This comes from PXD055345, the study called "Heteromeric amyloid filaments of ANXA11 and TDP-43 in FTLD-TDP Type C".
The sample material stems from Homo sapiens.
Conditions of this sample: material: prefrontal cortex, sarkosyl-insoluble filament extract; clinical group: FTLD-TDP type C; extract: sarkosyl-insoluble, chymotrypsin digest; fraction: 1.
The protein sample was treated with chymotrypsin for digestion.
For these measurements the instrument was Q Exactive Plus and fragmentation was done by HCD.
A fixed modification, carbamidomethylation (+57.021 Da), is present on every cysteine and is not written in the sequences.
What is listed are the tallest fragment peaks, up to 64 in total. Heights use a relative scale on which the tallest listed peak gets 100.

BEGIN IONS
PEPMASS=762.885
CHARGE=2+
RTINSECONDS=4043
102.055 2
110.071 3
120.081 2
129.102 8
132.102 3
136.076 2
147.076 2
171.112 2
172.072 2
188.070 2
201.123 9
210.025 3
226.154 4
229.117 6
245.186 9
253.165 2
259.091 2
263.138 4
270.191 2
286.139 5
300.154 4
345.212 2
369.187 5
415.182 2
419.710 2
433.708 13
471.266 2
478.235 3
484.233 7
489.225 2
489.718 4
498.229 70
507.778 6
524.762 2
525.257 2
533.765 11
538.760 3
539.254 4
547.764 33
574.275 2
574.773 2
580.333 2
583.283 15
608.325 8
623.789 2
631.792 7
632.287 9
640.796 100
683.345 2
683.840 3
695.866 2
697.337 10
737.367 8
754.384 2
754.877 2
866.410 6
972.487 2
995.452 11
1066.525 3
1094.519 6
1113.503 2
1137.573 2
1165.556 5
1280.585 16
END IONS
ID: LRSNHEEEVADLL
Estimated confidence: confident, 99%
Competing matches: nothing close
PTMs: none
Calculated monoisotopic mass: 1523.7580 Da
Bonds covered: 10 of 12
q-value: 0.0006
Organism: Homo sapiens
Observed mass: 1523.755 Da
Order not fixed by the main ion series: L1-R2, S3-N4
Annotation: 132.102 (y1), 245.186 (y2), 270.191 (b2), 471.266 (b4), 608.325 (b5), 737.367 (b6), 369.187 (b6^2), 866.410 (b7), 433.708 (b7^2), 995.452 (b8), 498.229 (b8^2), 1094.519 (b9), 547.764 (b9^2), 1165.556 (b10), 583.283 (b10^2), 1280.585 (b11), 640.796 (b11^2), 697.337 (b12^2), 253.165 (b2-NH3), 489.225 (b8-H2O^2), 489.718 (b8-NH3^2), 538.760 (b9-H2O^2), 539.254 (b9-NH3^2), 574.275 (b10-H2O^2), 574.773 (b10-NH3^2), 631.792 (b11-H2O^2), 632.287 (b11-NH3^2), 580.333 (a5), 1066.525 (a9), 171.112 (int. VA), 201.123 (int. EV-CO), 229.117 (int. EV), 259.091 (int. EE), 286.139 (int. VAD), 300.154 (int. EVA), 415.182 (int. EVAD), 102.055 (immonium E), 110.071 (immonium H)